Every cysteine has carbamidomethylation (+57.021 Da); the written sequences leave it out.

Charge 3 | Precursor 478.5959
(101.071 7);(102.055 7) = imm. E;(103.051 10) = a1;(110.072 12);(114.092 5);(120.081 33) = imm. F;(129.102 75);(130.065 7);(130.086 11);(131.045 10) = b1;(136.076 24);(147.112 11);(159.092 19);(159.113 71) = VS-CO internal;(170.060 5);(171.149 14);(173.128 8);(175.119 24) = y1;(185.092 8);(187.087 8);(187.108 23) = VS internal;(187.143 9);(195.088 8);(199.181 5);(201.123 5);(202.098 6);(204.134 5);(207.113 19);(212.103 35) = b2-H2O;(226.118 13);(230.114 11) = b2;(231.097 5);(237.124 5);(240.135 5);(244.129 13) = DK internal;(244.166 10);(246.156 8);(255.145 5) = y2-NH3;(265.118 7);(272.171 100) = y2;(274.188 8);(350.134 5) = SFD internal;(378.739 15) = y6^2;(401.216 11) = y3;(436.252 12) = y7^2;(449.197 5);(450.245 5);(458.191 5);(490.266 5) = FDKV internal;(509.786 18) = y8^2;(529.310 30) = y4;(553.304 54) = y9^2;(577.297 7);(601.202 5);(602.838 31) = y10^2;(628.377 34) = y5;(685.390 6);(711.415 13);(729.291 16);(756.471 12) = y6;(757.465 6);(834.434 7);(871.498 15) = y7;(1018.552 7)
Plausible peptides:
1. (carb)-SVVSFDKVKEPR	near certain
Modified residues: carbamylation on the N-terminus
Elemental formula: C63H104N18O20
Error: -1.1 ppm
Backbone bonds with an ion: 11 of 11
Species: Homo sapiens
Stretches of unproven order: none

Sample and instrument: Sample species: Homo sapiens. Sample conditions: material: lung tissue; clinical group: lung squamous cell carcinoma tumor; method: label-free LC-MS/MS, Q Exactive, basic reversed-phase fractionation; fraction: bRPLC fraction 01. Protease for the digest: trypsin. Acquired with HCD fragmentation.